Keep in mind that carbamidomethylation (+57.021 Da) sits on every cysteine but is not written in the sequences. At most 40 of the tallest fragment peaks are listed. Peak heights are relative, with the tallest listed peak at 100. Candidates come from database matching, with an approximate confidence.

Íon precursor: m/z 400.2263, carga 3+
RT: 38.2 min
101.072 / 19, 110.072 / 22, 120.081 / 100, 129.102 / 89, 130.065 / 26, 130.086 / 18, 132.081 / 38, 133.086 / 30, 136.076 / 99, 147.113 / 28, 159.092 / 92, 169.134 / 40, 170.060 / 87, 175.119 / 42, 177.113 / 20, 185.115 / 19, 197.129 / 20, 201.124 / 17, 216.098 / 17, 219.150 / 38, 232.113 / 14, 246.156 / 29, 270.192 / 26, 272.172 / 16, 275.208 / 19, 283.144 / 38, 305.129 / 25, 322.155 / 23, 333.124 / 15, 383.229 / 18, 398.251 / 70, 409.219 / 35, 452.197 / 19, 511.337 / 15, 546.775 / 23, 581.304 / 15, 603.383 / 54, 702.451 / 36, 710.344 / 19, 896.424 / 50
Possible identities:
1) WYFVSQLKK: 0.99
PTMs: none; Elemental formula: C60H87N13O13; Bond coverage: 4 of 8; Source protein: Large ribosomal subunit protein eL20 (RPL18A, Q02543); Order not shown by the fragments: W1-F3, S5-L7
Fragment assignments: F immonium at 120.081 | Y immonium at 136.076 | W immonium at 159.092 | y1-H2O at 129.102 | y5 at 603.383 | y6 at 702.451 | y1 at 147.113 | a2 at 322.155 | Q immonium at 101.072 | y2 at 275.208 | y1-NH3 at 130.086

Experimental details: The sample was prepared from Homo sapiens. Conditions of this sample: strain: HEK293T; medium: DMEM with 10% fetal calf serum and 2 mM glutamine; method: Q Exactive, HCD, label-free. The method of fragmentation was HCD.